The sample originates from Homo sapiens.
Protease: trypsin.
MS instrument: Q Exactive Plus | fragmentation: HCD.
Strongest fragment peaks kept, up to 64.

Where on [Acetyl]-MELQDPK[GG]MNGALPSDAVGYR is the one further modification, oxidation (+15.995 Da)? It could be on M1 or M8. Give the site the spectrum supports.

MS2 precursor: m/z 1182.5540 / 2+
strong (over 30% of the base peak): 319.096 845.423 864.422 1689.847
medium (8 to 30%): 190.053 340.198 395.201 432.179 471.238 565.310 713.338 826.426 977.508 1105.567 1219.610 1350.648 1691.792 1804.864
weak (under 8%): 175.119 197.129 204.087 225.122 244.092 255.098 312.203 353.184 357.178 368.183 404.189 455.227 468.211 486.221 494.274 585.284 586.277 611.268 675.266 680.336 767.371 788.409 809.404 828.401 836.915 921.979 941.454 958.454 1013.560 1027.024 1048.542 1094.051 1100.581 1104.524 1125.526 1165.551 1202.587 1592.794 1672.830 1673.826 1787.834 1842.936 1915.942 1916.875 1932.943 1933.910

The site is M1: [Acetyl]-M[Oxidation]ELQDPK[GG]MNGALPSDAVGYR. Modification at M1 explains b2 at 319.096, y15++ at 845.423 and y15 at 1689.847; modification at M8 does not.

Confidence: 99%
Peak annotations: y1 175.119 | y3 395.201 | y4 494.274 | y5 565.310 | y6 680.336 | y7 767.371 | y8 864.422 | y9 977.508 | y10 1048.542 | y11 1105.567 | y12 1219.610 | y13 1350.648 | y14 1592.794 | y15 1689.847 | y15++ 845.423 | y16 1804.864 | y17 1932.943 | b1 190.053 | b2 319.096 | b3 432.179 | b5 675.266 | y12-NH3 1202.587 | y15-NH3++ 836.915 | y16-NH3 1787.834 | y17-NH3++ 958.454 | b2-CH4SO 255.098 | b3-CH4SO 368.183 | b5-CH4SO 611.268 | a3 404.189 | internal-QD 244.092 | internal-PK[GG]-CO 312.203 | internal-PK[GG] 340.198 | internal-LQD 357.178 | internal-DPK[GG] 455.227 | internal-PK[GG]M 471.238 | internal-ELQD 486.221 | internal-PK[GG]MN 585.284 | internal-PK[GG]MNGA 713.338